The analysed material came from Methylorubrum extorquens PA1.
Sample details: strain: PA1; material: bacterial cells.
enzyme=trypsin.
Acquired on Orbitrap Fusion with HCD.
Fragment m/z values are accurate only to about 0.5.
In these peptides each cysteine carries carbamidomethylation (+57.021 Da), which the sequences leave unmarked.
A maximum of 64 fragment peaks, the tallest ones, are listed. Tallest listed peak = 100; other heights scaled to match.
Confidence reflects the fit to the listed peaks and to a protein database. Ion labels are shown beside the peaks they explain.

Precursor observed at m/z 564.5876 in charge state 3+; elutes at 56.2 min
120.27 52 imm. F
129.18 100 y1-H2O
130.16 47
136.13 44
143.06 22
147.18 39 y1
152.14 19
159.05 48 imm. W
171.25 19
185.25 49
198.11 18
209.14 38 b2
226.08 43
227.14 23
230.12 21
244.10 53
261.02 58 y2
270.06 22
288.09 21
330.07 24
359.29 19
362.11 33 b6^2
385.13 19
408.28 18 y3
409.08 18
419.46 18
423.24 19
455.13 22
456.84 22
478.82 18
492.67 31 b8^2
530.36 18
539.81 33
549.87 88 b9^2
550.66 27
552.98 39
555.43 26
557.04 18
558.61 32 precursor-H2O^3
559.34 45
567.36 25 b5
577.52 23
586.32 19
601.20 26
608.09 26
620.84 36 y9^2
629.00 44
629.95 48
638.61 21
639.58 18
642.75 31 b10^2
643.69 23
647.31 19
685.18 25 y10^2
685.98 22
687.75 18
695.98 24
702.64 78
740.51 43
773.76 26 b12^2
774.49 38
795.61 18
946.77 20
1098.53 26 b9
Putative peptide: (pyro)-QPDKDRMEDWFNK
Reliability: 99%
PTMs: cyclisation to pyroglutamate on the N-terminus | Chemical formula: C74H106N20O24S | Precursor error: +0.0 ppm | Bond coverage: 10 of 12 | Observed mass: 1690.741 Da